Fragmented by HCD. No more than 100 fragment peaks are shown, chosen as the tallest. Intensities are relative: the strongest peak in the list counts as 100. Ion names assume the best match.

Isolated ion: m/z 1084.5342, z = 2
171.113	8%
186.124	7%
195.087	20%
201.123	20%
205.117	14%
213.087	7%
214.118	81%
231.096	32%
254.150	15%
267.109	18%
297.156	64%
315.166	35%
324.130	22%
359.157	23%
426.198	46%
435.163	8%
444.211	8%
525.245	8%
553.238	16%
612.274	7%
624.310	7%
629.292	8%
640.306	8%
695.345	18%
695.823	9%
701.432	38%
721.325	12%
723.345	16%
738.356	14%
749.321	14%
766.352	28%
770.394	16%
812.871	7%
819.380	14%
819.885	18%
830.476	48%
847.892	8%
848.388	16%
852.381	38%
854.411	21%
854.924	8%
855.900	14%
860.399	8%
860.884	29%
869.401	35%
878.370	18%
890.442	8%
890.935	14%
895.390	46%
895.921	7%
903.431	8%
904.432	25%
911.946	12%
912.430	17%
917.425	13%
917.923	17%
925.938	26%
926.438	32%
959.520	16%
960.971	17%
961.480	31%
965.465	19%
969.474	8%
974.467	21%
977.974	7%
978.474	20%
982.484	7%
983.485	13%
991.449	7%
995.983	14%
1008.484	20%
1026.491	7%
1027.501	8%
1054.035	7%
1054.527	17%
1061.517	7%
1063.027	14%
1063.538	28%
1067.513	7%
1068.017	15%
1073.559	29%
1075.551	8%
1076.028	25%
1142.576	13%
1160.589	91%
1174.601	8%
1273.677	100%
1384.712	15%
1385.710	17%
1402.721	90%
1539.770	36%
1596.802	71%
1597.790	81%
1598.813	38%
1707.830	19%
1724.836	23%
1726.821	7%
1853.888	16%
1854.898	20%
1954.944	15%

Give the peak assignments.
| m/z | ion |
|---|---|
| 1273.677 | y11 |
| 1160.589 | y10 |
| 1402.721 | y12 |
| 214.118 | b2 |
| 1596.802 | y14 |
| 297.156 | b3-H2O |
| 830.476 | y7 |
| 426.198 | b4-H2O |
| 895.390 | b8 |
| 701.432 | y6 |
| 1539.770 | y13 |
| 315.166 | b3 |
| 869.401 | b15++ |
| 926.438 | b16++ M+1 |
| 231.096 | TE internal |
| 860.884 | b15-NH3++ |
| 1073.559 | y9 |
| 766.352 | b7 |
| 925.938 | b16++ |
| 1076.028 | precursor-NH3++ |
| 1724.836 | y15 |
| 359.157 | TEQ internal |
| 324.130 | GHE internal |
| 854.411 | y15-NH3++ |
| 1854.898 | y16 M+1 |
| 201.123 | VT internal |
| 1008.484 | b9 |
| 195.087 | GH internal |
| 1707.830 | y15-NH3 |
| 267.109 | HE internal |
| 878.370 | b8-NH3 |
| 917.923 | b16-NH3++ M+1 |
| 1385.710 | y12-NH3 |
| 770.394 | y13++ |
| 1853.888 | y16 |
| 959.520 | y8 |
| 1384.712 | y12-H2O |
| 1954.944 | y17 |
| 205.117 | y2 |
| 738.356 | a7 |
| 749.321 | b7-NH3 |
| 917.425 | b16-NH3++ |
| 1142.576 | y10-H2O |
| 629.292 | b6 |
| 969.474 | y17-NH3++ |
| 444.211 | b4 |
| 860.399 | b15-H2O++ |
| 1027.501 | y18++ |
| 977.974 | y17++ |
| 213.087 | TE-H2O internal |
| 991.449 | b9-NH3 |
| 186.124 | a2 |
| 612.274 | b6-NH3 |
| 982.484 | b17++ |

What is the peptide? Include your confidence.
(+43.01)-AVTEQGHELSNEERNLLSV (confidence 0.99)

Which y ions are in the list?
y2, y6, y7, y8, y9, y10, y11, y12, y13, y14, y15, y16, y17 and y18.

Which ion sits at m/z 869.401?
You are looking at b15++ at m/z 869.401, which corresponds to the first 15 residues (AVTEQGHELSNEERN), charge 2+.

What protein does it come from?
14-3-3 protein beta/alpha (YWHAB, P31946), residues 30 to 48.

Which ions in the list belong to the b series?
b2, b3, b4, b6, b7, b8, b9, b15, b16 and b17.